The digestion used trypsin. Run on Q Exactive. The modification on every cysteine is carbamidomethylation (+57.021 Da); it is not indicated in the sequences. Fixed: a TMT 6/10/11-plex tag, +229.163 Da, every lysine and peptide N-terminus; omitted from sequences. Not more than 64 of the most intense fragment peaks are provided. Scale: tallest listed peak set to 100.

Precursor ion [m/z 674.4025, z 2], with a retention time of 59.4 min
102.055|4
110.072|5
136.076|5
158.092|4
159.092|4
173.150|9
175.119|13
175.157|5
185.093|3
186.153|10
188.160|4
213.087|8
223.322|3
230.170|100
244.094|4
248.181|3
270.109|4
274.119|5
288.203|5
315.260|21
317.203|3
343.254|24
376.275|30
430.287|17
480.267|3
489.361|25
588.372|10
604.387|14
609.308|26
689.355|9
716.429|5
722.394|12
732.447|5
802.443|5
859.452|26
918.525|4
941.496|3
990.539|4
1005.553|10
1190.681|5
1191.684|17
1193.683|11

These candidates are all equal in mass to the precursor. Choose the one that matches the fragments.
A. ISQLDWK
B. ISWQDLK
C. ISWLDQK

Which one? B, ISWQDLK. b and y ions matched: 5 for A, 9 for B and 6 for C.

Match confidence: very strong, 99%
Matched peaks: 159.092 = Imm-W; 230.170 = whole tag; 315.260 = a1; 343.254 = b1; 376.275 = y1; 430.287 = b2; 489.361 = y2; 588.372 = a3; 604.387 = y3; 732.447 = y4; 859.452 = b5; 918.525 = y5; 1005.553 = y6